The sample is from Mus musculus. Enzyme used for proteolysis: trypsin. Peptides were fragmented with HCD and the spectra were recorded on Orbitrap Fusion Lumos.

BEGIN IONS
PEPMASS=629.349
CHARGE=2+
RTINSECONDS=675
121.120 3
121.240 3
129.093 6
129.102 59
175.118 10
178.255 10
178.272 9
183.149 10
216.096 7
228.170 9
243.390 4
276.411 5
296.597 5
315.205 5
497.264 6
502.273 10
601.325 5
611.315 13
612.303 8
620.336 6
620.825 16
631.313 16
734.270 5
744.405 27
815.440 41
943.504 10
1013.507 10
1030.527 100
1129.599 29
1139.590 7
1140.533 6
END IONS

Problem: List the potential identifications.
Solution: {"KVSQALEQQAR": 0.99}

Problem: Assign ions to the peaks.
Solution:
175.118 y1
216.096 internal-SQ
228.170 b2
315.205 b3
497.264 b5-NH3
502.273 y4
620.336 p-H2O 2+
620.825 p-NH3 2+
631.313 y5
744.405 y6
815.440 y7
943.504 y8
1013.507 y9-NH3
1030.527 y9
1129.599 y10

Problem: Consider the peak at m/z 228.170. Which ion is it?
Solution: m/z 228.170 represents b2, namely the first 2 residues (KV), charge 1+.

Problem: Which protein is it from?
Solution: Bone marrow stromal antigen 2 (Bst2, Q8R2Q8), residues 110 to 120.

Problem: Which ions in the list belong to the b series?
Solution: b2 and b3.